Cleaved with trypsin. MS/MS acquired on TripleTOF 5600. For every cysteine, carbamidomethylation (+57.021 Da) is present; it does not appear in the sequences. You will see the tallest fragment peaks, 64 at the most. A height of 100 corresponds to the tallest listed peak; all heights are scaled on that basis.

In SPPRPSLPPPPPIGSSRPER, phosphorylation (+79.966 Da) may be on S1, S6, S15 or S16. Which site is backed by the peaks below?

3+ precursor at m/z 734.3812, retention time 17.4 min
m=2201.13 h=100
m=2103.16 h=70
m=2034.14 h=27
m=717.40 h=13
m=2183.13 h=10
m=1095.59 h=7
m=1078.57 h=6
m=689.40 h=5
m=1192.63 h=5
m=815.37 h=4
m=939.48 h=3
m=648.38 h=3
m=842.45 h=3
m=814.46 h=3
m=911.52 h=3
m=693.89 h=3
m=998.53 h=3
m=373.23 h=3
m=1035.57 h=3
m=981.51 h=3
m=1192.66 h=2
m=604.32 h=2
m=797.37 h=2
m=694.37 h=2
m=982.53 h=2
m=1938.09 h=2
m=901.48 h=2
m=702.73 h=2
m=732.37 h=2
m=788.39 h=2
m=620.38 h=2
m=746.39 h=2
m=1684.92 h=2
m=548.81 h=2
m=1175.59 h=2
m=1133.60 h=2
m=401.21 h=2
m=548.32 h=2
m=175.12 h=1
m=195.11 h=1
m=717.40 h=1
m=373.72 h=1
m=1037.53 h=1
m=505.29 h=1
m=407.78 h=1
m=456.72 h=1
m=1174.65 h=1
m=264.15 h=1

y16^2+ at 842.45 and y19 at 2034.14 will fit S1 but will not fit S6. The assignment to S1 agrees with b7 at 815.37, y10 at 1095.59 and y19 at 2034.14, while the assignment to S15 does not. b7 at 815.37, y10 at 1095.59 and y19 at 2034.14 can be explained by S1 but not by S16. Site = S1; peptide = S[Phospho]PPRPSLPPPPPIGSSRPER.

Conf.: probable
Labelled peaks:
mz,ion
2201.13,precursor
2034.14,y19
717.40,b7-H3PO4
1095.59,y10
1078.57,y10-NH3
815.37,b7
648.38,int PPRPSL
842.45,y16^2+
814.46,b8-H3PO4
911.52,b9-H3PO4
693.89,y13^2+
998.53,y9
981.51,y9-NH3
1192.66,y11
604.32,b6-H3PO4
797.37,b7-H2O
901.48,y8
788.39,y7
401.21,y3
175.12,y1
456.72,b8^2+
1174.65,y11-H2O